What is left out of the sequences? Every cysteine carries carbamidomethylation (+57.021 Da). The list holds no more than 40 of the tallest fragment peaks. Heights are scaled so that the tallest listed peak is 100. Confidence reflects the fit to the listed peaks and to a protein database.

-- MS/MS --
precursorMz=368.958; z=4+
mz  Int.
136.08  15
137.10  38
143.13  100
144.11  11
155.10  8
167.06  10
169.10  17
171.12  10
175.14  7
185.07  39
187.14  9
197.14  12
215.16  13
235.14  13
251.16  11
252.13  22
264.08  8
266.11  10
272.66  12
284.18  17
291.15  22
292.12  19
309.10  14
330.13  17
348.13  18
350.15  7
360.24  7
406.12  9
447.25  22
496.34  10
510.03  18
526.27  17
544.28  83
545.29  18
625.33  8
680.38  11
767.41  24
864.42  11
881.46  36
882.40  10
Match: IGIGNHNSK[+8.0142]PVYR[+10.0083] (very high, 99%)
Elemental formula: C52[13C]12H103N15[15N]6O18
Monoisotopic mass: 1471.8015 Da
Backbone bonds with an ion: 10 of 12
Protein's organism: Homo sapiens
Observed mass: 1471.803 Da
Order not fixed by the main ion series: I1-G2, G4-N5
Explained peaks:
  185.07 y1
  348.13 y2
  447.25 y3
  544.28 y4
  272.66 y4^2
  680.38 y5
  767.41 y6
  881.46 y7
  510.03 y8^2
  171.12 b2
  284.18 b3
  167.06 y1-18
  330.13 y2-18
  526.27 y4-18
  864.42 y7-17
  266.11 b3-18
  143.13 a2
  136.08 imm. Y
  545.29 y4+i
  882.40 y7+i

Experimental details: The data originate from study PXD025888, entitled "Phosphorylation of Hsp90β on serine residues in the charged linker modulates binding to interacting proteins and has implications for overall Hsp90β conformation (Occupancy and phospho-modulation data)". Material from Homo sapiens was analysed. MS/MS acquired on Orbitrap Fusion. Fragment m/z values are accurate only to about 0.5.